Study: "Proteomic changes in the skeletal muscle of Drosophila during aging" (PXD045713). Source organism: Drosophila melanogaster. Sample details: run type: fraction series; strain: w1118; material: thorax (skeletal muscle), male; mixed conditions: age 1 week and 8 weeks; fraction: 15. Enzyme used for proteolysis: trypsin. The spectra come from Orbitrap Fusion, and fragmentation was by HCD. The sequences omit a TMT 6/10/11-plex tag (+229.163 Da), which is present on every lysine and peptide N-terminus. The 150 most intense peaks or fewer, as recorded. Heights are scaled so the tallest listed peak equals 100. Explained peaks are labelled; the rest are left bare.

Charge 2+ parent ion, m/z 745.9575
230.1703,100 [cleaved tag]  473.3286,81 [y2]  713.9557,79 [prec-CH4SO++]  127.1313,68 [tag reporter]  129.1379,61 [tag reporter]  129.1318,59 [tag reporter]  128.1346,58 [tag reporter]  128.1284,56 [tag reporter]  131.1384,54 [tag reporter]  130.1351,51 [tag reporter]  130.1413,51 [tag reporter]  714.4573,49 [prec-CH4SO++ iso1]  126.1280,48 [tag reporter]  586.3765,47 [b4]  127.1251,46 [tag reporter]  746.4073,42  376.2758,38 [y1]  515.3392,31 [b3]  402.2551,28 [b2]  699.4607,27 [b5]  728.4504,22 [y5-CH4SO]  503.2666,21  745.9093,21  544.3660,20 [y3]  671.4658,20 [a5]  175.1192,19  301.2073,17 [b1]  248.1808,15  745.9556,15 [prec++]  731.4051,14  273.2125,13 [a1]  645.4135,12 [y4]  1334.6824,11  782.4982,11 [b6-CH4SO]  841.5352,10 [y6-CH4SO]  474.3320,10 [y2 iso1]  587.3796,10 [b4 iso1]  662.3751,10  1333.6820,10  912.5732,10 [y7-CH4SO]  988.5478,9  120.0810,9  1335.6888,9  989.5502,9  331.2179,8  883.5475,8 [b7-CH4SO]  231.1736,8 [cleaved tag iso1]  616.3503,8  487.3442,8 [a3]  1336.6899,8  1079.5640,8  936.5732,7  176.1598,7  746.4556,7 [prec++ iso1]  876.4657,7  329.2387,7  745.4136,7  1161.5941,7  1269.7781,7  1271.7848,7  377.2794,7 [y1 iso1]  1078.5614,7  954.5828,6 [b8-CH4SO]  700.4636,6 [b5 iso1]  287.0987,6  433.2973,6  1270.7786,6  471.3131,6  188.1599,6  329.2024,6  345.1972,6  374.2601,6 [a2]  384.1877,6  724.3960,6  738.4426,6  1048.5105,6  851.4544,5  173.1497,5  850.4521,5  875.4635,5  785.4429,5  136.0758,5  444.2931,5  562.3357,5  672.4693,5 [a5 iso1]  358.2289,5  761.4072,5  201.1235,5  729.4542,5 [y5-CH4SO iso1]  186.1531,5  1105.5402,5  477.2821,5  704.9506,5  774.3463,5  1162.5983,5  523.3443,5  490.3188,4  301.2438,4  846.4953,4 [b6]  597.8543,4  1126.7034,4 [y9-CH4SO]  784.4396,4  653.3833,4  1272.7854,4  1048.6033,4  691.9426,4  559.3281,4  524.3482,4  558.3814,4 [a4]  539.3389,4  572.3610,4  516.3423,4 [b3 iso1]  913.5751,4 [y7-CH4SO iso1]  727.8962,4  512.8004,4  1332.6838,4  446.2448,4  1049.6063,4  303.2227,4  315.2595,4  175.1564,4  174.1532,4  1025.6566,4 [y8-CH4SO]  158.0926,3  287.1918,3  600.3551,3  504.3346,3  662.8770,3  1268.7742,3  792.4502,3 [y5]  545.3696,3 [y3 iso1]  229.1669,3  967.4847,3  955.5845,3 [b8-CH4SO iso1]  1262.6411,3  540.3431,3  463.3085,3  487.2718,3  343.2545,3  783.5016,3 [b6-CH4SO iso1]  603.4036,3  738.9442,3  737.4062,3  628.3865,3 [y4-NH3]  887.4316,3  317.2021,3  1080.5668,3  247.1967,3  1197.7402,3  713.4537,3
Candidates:
#1 ATLAIM[+15.9949]TAPK (confidence 99%)
Modifications: oxidation on M6; Calculated monoisotopic mass: 1489.8944 Da; Intensity explained: 69%; From protein: Bent, isoform F (bt, D1YSG0); Residues: 7733-7742; Precursor neutral mass: 1489.900 Da; Order not shown by the fragments: none